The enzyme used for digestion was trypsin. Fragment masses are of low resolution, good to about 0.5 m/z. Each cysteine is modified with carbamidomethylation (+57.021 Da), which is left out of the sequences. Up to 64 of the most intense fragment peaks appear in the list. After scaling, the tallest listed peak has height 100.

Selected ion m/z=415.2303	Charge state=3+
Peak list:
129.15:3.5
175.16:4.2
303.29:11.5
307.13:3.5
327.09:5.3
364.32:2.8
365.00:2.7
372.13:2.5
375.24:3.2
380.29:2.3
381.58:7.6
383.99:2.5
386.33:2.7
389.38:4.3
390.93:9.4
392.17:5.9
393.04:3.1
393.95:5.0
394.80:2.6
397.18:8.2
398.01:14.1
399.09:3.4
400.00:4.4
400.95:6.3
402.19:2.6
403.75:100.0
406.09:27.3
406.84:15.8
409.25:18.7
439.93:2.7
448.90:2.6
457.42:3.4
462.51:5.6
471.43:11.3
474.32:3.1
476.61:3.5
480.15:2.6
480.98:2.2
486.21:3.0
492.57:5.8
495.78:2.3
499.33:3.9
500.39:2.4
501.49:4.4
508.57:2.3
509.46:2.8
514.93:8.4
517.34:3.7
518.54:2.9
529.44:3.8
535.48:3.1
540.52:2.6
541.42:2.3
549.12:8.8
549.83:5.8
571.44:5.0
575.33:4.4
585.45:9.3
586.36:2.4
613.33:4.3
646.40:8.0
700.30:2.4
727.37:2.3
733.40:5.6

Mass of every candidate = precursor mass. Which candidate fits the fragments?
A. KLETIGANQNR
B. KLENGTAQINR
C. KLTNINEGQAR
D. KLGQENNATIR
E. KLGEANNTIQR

Option E, KLGEANNTIQR. Per candidate, the matched b and y ions number 5 for A, 5 for B, 7 for C, 6 for D and 11 for E.

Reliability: secure, 98%
Interpreted peaks:
175.16 y1
303.29 y2
517.34 y4
471.43 b9 2+
406.09 b8-H2O 2+ or b8-NH3 2+